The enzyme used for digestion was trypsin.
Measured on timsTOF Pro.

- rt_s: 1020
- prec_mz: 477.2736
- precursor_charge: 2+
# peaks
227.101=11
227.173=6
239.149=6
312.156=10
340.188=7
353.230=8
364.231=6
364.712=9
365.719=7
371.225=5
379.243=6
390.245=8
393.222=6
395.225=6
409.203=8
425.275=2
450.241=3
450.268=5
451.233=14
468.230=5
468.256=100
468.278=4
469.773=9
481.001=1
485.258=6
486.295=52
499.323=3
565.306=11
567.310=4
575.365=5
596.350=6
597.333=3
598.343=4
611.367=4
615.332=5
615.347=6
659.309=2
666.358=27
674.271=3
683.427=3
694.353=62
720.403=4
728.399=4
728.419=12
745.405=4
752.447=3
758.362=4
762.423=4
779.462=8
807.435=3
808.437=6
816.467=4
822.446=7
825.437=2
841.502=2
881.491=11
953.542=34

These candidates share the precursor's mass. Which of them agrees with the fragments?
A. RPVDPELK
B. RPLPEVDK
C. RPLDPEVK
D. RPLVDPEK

Option A. For the b and y ions, the match counts are 6 for A, 1 for B, 1 for C and 1 for D.

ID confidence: near certain
Annotation: 486.295 -> y4 | 353.230 -> b3 | 468.256 -> b4 | 565.306 -> b5 | 694.353 -> b6 | 807.435 -> b7 | 371.225 -> y3-H2O | 468.278 -> y4-H2O | 450.241 -> b4-H2O | 451.233 -> b4-NH3 | 666.358 -> a6 | 953.542 -> prec | 227.101 -> internal-PE | 312.156 -> internal-PVD | 340.188 -> internal-PEL